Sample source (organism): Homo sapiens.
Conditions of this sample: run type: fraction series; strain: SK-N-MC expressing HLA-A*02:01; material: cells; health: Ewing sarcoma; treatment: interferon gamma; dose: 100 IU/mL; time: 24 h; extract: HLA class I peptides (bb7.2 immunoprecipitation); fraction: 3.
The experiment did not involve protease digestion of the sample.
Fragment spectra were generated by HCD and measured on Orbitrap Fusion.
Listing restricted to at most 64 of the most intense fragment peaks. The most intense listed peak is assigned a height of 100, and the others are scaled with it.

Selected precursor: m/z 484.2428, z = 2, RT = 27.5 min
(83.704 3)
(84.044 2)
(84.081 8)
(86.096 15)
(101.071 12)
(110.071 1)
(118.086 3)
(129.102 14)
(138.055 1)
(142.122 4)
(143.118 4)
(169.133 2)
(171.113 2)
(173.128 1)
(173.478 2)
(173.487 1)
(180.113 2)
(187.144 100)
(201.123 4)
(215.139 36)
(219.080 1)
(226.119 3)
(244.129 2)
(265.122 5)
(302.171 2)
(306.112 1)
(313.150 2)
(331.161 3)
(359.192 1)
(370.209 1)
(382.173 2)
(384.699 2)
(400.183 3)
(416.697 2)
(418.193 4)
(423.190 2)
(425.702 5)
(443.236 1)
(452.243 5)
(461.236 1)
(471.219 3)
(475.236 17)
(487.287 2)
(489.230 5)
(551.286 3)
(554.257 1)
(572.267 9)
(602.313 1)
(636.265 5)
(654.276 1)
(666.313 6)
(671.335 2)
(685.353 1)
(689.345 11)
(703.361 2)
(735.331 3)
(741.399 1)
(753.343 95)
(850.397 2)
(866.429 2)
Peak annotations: 118.09 y1, 265.12 y2, 423.19 y4, 551.29 y5, 666.31 y6, 753.34 y7, 866.43 y8, 215.14 b2, 302.17 b3, 703.36 b7, 850.40 b8, 425.70 b8 2+, 201.12 y2-CH4SO, 359.19 y4-CH4SO, 487.29 y5-CH4SO, 602.31 y6-CH4SO, 689.35 y7-CH4SO, 735.33 y7-H2O, 685.35 b7-H2O, 416.70 b8-H2O 2+, 187.14 a2, 452.24 parent-CH4SO 2+, 475.24 parent-H2O 2+, 219.08 AM[Oxidation] internal, 244.13 DK internal, 306.11 SAM[Oxidation] internal, 313.15 SDK-H2O internal, 331.16 SDK internal, 418.19 SDKS internal, 84.08 immonium K-NH3, 86.10 immonium L/I
Matches:
1) TLSDKSAM[Oxidation]V: 0.99
PTMs: oxidation on M8; Chemical formula: C39H70N10O16S; Monoisotopic mass: 966.4692 Da; Mass error: +1.9 ppm; Intensity explained: 79%; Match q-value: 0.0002; Species: Homo sapiens; Stretches of unproven order: S6-A7